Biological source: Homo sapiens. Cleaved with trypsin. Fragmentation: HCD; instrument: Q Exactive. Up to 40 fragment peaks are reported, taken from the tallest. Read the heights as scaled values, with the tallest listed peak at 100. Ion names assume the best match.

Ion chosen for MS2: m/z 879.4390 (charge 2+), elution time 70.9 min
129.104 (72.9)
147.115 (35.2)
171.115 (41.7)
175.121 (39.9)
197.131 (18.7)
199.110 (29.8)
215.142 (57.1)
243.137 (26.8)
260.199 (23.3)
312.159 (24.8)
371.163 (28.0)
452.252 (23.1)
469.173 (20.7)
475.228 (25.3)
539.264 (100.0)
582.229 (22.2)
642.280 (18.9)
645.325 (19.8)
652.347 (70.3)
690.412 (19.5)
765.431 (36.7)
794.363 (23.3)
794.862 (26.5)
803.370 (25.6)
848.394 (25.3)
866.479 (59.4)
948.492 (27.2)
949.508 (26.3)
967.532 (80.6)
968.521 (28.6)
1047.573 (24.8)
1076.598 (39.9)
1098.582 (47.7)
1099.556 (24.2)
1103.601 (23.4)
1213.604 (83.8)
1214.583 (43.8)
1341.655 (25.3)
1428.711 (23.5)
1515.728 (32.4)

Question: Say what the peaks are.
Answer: y1 at 175.12, a2 at 215.14, b2 at 243.14, b3-H2O at 312.16, y4 at 539.26, b6-H2O at 642.28, y5 at 652.35, y6 at 765.43, y7 at 866.48, y8 at 967.53, y9 at 1098.58, y10 at 1213.60, y11 at 1341.66, y12 at 1428.71, y13 at 1515.73

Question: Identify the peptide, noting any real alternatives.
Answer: ELSSQDMTTLLSYNR
Assignment confidence: almost certain
Lower-ranked matches: -

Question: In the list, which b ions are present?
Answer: b2.